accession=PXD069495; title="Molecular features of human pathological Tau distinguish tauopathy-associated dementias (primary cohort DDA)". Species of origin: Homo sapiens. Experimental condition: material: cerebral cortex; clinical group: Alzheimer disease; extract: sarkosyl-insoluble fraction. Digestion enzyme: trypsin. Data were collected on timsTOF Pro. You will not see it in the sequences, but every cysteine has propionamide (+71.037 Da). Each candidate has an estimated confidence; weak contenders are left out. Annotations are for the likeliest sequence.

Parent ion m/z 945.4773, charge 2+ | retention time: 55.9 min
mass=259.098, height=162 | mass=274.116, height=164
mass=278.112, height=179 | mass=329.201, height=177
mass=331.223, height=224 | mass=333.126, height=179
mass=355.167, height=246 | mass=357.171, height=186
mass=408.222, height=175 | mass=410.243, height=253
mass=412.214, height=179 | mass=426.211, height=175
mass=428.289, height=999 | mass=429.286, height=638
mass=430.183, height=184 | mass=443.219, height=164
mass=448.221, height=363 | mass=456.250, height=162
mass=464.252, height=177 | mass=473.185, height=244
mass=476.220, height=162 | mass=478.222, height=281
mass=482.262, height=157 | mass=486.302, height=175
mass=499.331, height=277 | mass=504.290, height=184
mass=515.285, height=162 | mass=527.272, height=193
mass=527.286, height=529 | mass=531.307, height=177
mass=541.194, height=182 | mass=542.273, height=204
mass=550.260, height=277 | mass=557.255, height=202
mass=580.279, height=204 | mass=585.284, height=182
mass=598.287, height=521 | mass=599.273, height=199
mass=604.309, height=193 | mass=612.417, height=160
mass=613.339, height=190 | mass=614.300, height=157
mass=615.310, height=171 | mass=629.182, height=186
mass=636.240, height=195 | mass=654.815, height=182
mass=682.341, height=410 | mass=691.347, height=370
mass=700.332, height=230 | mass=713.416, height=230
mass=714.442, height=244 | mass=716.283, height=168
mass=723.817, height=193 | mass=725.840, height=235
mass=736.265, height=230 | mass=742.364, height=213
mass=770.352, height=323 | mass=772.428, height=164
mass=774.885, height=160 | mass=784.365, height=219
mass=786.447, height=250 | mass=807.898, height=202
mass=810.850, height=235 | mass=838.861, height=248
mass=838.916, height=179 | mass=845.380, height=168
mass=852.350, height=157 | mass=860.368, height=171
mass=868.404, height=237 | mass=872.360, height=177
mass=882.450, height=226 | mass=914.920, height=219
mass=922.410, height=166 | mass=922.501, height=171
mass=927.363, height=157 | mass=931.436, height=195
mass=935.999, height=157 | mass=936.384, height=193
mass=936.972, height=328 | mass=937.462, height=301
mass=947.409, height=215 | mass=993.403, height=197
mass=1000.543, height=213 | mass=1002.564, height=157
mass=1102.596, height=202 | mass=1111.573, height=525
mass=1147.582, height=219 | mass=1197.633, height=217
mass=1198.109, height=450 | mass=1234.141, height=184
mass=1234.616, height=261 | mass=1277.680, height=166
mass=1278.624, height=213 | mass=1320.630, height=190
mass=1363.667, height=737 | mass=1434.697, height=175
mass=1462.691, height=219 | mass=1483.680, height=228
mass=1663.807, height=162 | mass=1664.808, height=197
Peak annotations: [(428.29, "y4"), (1363.67, "y12"), (527.29, "b5"), (682.34, "y12++"), (936.97, "p-NH3++"), (770.35, "b7-H2O"), (499.33, "y5"), (786.45, "y7"), (1462.69, "b13"), (1102.60, "y10"), (333.13, "int ASC"), (1434.70, "y13"), (456.25, "b4"), (612.42, "y6"), (774.89, "y14++")]
Peptide: [Formyl]-IISNASCTTNCLAPLAK
Estimated probability: 85%
Alternatives: IIS[Formyl]NASCTTNCLAPLAK (5%)
The site of the modification is ambiguous.
Chemical formula: C79H136N22O27S2; Precursor mass error: +0.7 ppm; Share of listed intensity explained: 22%; Bond coverage: 8 of 16; Protein match: Glyceraldehyde-3-phosphate dehydrogenase (GAPDH, P04406); Species: Homo sapiens; Precursor neutral mass: 1888.940 Da; Stretches of unproven order: I1-S3, S6-C7, T8-N10, P14-K17